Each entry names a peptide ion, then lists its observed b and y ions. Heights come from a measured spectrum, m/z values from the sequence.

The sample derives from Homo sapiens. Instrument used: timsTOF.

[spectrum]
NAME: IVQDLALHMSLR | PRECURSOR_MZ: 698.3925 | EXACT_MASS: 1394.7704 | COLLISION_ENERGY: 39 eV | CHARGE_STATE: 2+
{375.2350, 253} [y3]
{456.2453, 107} [b4]
{506.2755, 668} [y4]
{569.3293, 673} [b5]
{640.3665, 200} [b6]
{643.3344, 663} [y5]
{753.4505, 229} [b7]
{756.4185, 502} [y6]
{827.4556, 999} [y7]
{890.5094, 229} [b8]
{940.5397, 346} [y8]
{1055.5667, 93} [y9]
{1108.5819, 224} [b10]
{1183.6252, 107} [y10]
{1282.6936, 258} [y11]

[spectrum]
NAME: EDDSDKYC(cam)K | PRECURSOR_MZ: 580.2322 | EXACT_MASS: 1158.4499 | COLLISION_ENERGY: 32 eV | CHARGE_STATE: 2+
{562.1627, 999} [b5]
{598.3018, 811} [y4]
{713.3287, 941} [y5]
{1013.3517, 608} [b8]
{1030.4146, 463} [y8]

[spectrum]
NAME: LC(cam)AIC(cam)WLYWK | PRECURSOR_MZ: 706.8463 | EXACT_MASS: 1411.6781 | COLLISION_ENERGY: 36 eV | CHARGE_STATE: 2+
{333.1921, 902} [y2]
{345.1591, 677} [b3]
{458.2432, 524} [b4]
{496.2554, 701} [y3]
{609.3395, 999} [y4]
{795.4188, 653} [y5]
{804.3531, 89} [b6]
{917.4372, 362} [b7]
{955.4495, 491} [y6]
{1068.5336, 419} [y7]
{1080.5005, 362} [b8]
{1139.5707, 274} [y8]
{1299.6013, 322} [y9]

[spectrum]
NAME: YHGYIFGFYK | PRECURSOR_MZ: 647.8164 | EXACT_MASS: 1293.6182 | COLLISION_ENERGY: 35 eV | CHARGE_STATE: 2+
{301.1295, 999} [b2]
{310.1761, 377} [y2]
{358.1510, 290} [b3]
{457.2445, 744} [y3]
{514.2660, 229} [y4]
{521.2143, 500} [b4]
{634.2984, 138} [b5]
{661.3344, 301} [y5]
{774.4185, 550} [y6]
{838.3882, 102} [b7]
{937.4818, 127} [y7]
{985.4567, 158} [b8]
{994.5033, 540} [y8]

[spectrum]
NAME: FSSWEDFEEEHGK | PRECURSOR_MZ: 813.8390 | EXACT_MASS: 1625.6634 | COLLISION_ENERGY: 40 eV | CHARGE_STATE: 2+
{322.1397, 76} [b3]
{341.1932, 486} [y3]
{470.2358, 659} [y4]
{599.2784, 700} [y5]
{637.2617, 139} [b5]
{728.3210, 500} [y6]
{752.2886, 999} [b6]
{875.3893, 534} [y7]
{899.3570, 354} [b7]
{990.4163, 389} [y8]
{1119.4589, 770} [y9]
{1157.4421, 194} [b9]
{1305.5382, 187} [y10]
{1423.5437, 180} [b11]
{1479.6023, 326} [y12]

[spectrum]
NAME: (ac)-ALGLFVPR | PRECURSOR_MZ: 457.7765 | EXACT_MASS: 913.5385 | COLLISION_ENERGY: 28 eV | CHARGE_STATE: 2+
{272.1717, 815} [y2]
{371.2401, 228} [y3]
{397.2445, 833} [b4]
{518.3085, 798} [y4]
{544.3130, 639} [b5]
{631.3926, 999} [y5]
{688.4141, 535} [y6]

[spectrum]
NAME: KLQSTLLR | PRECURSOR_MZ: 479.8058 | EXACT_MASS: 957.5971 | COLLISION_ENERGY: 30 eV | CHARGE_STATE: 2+
{242.1863, 60} [b2]
{288.2030, 212} [y2]
{370.2449, 298} [b3]
{401.2871, 66} [y3]
{457.2769, 437} [b4]
{502.3347, 681} [y4]
{558.3246, 357} [b5]
{589.3668, 867} [y5]
{671.4086, 318} [b6]
{717.4254, 854} [y6]
{784.4927, 364} [b7]
{830.5094, 999} [y7]

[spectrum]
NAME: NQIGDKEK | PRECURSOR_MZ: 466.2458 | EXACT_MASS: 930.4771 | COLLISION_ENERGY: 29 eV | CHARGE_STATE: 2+
{276.1554, 272} [y2]
{356.1928, 283} [b3]
{404.2504, 522} [y3]
{519.2773, 244} [y4]
{576.2988, 899} [y5]
{656.3362, 699} [b6]
{689.3828, 999} [y6]
{785.3788, 328} [b7]

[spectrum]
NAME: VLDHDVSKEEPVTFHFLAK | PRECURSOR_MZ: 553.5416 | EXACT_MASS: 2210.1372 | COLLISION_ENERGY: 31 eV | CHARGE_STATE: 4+
{328.1867, 672} [b3]
{478.3024, 454} [y4]
{512.2589, 463} [b9(2+)]
{530.3029, 836} [y9(2+)]
{576.7802, 999} [b10(2+)]
{580.2725, 608} [b5]
{615.3613, 390} [y5]
{679.3409, 454} [b6]
{723.3930, 409} [y12(2+)]
{762.4297, 608} [y6]
{766.3730, 944} [b7]
{863.4774, 254} [y7]
{873.9567, 590} [y15(2+)]
{894.4680, 300} [b8]
{962.5458, 627} [y8]
{1059.5986, 82} [y9]

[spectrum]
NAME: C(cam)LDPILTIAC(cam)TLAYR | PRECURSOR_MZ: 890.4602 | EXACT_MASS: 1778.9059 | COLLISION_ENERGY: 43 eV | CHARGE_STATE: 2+
{338.1823, 543} [y2]
{389.1489, 559} [b3]
{486.2017, 440} [b4]
{522.3035, 503} [y4]
{599.2858, 425} [b5]
{712.3698, 999} [b6]
{783.3818, 677} [y6]
{854.4189, 708} [y7]
{967.5030, 236} [y8]
{1068.5507, 346} [y9]
{1181.6348, 393} [y10]
{1258.6171, 393} [b11]

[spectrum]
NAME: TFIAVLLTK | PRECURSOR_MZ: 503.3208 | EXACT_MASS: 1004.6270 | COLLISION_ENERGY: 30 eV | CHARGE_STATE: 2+
{249.1234, 211} [b2]
{361.2445, 186} [y3]
{362.2074, 288} [b3]
{474.3286, 577} [y4]
{532.3130, 371} [b5]
{573.3970, 282} [y5]
{644.4341, 532} [y6]
{757.5182, 999} [y7]

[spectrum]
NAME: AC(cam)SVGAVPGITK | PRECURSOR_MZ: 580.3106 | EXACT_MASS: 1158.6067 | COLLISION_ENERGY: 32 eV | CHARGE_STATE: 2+
{319.1071, 638} [b3]
{418.1755, 401} [b4]
{418.2660, 565} [y4]
{475.1970, 545} [b5]
{515.3188, 999} [y5]
{614.3872, 703} [y6]
{685.4243, 342} [y7]
{742.4457, 946} [y8]
{841.5142, 329} [y9]
{928.5462, 624} [y10]

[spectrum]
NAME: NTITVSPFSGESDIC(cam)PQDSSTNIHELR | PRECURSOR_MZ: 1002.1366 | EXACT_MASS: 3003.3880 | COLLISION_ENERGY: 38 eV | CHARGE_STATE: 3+
{288.2030, 574} [y2]
{430.2296, 689} [b4]
{616.3301, 413} [b6]
{698.8444, 907} [y12(2+)]
{713.3828, 494} [b7]
{778.8597, 586} [y13(2+)]
{969.5112, 712} [y8]
{1195.0399, 941} [y21(2+)]
{1238.5559, 999} [y22(2+)]
{1338.6139, 735} [y24(2+)]
{1395.1560, 655} [y25(2+)]
{1396.6815, 712} [y12]
{1448.6903, 402} [b14]

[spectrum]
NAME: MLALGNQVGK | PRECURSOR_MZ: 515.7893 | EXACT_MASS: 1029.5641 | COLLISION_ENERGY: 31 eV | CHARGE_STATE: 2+
{245.1318, 292} [b2]
{303.2027, 189} [y3]
{316.1689, 341} [b3]
{431.2613, 337} [y4]
{545.3042, 218} [y5]
{602.3256, 818} [y6]
{715.4097, 999} [y7]
{786.4468, 654} [y8]
{899.5309, 354} [y9]